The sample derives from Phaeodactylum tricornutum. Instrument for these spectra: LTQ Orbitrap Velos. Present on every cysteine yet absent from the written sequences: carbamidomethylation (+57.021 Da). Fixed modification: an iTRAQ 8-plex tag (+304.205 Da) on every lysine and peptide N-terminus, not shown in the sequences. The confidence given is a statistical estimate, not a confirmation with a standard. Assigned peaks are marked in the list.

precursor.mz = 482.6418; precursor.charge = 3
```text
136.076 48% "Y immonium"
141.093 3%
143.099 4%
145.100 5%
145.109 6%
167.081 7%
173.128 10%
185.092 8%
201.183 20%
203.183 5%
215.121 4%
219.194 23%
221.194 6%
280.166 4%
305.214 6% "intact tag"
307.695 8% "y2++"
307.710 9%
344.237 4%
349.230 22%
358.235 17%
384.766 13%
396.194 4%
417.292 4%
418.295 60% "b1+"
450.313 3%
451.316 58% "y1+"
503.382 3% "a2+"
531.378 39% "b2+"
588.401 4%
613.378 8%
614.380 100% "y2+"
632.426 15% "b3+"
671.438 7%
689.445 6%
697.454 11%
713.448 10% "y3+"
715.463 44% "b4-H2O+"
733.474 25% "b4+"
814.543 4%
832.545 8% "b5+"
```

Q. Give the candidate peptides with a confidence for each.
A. {"LLTTVYK": "very strong"}